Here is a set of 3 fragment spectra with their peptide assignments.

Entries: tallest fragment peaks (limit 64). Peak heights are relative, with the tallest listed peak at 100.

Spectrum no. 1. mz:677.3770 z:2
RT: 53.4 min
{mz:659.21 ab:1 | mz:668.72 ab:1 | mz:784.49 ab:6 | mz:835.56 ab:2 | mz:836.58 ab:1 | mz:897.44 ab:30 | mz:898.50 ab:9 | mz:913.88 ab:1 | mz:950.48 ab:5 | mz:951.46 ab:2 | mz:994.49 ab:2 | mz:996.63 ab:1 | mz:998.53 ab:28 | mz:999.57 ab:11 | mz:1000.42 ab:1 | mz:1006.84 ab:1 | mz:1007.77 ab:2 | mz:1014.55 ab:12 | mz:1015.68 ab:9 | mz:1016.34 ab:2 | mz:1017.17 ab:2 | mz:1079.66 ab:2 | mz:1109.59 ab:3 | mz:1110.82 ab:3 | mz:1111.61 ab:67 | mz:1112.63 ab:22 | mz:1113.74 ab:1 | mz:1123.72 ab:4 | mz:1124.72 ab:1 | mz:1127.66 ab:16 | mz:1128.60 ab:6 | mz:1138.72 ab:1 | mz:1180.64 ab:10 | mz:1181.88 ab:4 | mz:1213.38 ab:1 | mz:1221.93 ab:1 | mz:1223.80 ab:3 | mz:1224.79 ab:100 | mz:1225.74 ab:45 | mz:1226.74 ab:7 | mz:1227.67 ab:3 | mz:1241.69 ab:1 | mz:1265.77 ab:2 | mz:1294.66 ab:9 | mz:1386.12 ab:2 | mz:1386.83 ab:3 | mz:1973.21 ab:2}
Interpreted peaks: 784.49 = z(7) | 996.63 = c(9) | 999.57 = z(9)
Suggested sequence: PQITNPKAEVTR (90%)
Precursor neutral mass: 1352.739 Da | Stretches of unproven order: P1-I3, T4-N5, P6-E9, V10-R12

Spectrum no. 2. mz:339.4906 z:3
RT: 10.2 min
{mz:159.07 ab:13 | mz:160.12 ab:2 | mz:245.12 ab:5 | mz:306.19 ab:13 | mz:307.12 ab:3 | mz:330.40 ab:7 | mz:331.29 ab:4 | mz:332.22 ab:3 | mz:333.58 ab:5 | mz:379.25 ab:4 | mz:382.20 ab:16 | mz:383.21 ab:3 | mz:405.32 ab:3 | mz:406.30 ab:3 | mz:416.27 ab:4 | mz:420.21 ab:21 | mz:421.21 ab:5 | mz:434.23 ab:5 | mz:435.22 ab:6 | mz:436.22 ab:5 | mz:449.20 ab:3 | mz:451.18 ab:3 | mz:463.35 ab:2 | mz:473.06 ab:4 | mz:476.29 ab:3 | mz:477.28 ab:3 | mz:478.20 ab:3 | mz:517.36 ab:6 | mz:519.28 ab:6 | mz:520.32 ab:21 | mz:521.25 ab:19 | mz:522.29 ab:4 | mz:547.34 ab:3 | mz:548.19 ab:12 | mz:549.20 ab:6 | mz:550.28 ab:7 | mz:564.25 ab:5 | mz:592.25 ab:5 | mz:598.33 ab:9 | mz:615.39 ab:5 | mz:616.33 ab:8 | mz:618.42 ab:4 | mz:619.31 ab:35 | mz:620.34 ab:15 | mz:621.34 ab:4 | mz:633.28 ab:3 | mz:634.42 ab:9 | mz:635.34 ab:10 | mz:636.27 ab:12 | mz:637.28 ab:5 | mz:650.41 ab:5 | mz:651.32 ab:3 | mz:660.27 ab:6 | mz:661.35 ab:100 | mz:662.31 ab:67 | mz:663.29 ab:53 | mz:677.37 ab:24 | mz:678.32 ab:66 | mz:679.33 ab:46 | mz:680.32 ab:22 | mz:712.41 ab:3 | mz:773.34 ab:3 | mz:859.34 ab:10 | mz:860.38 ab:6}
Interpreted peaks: 159.07 = z(1) | 306.19 = z(2) | 382.20 = c(3) | 420.21 = z(3) | 521.25 = z(4) | 598.33 = c(5) | 636.27 = z(5) | 773.34 = z(6) | 859.34 = c(7)
Suggested sequence: QVHDTNM(+15.99)R (90%)
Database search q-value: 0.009 | Precursor neutral mass: 1015.450 Da | Stretches of unproven order: Q1-V2

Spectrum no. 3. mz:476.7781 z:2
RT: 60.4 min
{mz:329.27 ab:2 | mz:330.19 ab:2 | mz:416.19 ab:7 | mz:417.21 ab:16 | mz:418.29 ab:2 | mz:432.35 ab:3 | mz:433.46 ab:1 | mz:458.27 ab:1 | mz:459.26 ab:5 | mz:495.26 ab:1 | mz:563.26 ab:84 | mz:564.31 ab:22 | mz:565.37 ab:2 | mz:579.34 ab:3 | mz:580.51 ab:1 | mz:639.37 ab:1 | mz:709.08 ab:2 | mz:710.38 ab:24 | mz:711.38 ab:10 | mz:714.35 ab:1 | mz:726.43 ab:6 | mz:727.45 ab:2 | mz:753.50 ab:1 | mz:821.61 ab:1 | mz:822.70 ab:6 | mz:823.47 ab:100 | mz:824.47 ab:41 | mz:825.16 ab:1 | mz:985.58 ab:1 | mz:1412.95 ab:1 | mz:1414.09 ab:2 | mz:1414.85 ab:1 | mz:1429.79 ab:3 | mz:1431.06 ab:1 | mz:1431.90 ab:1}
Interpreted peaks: 329.27 = z(3) | 416.19 = z(4) | 563.26 = z(5) | 710.38 = z(6) | 823.47 = z(7) or c(7)
Suggested sequence: ILFFSTPK (99%)
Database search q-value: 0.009 | Precursor neutral mass: 951.542 Da | Stretches of unproven order: T6-K8

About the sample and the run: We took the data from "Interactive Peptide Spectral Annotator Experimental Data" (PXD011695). Species in the dataset: Saccharomyces cerevisiae and Mus musculus. Sample conditions: method: ETD fragmentation. Protein digestion was performed with trypsin. Fragmentation type: ETD. Low-resolution MS/MS; allow 0.5 m/z on fragment masses.